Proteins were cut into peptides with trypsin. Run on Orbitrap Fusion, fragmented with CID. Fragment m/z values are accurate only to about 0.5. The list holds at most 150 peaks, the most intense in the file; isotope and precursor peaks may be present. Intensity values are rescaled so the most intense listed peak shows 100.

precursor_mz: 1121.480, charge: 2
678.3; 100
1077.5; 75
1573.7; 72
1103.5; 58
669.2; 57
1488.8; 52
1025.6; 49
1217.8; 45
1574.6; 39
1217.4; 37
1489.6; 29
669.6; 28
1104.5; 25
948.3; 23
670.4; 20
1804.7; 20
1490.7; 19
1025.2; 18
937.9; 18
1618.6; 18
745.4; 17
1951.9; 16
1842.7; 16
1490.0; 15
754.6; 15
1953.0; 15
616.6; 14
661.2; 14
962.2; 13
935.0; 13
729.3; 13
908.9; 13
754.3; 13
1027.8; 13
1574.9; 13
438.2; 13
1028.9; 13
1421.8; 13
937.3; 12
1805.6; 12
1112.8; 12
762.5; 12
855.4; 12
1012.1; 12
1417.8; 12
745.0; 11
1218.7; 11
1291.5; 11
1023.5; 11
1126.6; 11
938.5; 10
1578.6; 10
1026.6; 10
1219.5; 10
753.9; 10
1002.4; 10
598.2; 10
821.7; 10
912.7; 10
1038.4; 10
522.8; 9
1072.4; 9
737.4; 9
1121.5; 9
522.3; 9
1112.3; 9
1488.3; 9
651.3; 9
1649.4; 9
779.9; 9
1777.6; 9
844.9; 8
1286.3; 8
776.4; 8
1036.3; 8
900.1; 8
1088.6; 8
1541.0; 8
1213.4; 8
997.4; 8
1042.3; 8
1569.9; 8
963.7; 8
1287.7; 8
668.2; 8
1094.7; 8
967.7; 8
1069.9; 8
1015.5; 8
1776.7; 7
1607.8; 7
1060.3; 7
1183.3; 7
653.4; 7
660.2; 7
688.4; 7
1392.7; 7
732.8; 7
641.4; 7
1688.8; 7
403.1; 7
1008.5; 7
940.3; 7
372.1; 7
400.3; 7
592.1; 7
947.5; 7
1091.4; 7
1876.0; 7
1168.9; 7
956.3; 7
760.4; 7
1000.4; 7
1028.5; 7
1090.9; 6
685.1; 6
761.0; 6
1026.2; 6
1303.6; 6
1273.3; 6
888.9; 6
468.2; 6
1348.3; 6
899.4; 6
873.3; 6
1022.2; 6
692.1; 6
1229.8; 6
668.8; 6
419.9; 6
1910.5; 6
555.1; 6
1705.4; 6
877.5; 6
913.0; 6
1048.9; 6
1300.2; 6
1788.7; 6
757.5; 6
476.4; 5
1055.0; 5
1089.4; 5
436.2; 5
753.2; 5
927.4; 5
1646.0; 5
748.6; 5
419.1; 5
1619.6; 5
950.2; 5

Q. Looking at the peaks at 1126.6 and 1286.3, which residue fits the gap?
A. The gap amounts to 159.7; the matching residue is cysteine (C) with carbamidomethylation at residue mass 160.0.

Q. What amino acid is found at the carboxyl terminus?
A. K, that is, lysine.

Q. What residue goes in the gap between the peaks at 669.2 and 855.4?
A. The spacing of 186.2 matches tryptophan (W), whose residue mass is 186.1.

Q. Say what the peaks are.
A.
438.2  y4
1126.6  y11
1286.3  y12
1573.7  y14
1842.7  y17
400.3  b4
669.2  b7
855.4  b8
956.3  b9
1213.4  b11
1618.6  b15
1804.7  b17
1951.9  b18
678.3  y7-NH3
651.3  b7-H2O
372.1  a4
641.4  a7
1776.7  a17
1112.8  parent-H2O 2+
1574.6  y14 iso1
1619.6  b15 iso1
1805.6  b17 iso1
1953.0  b18 iso1

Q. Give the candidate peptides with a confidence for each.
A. GGERPGDWTC[Carbamidomethyl]PSC[Carbamidomethyl]SASVFGSK (almost certain)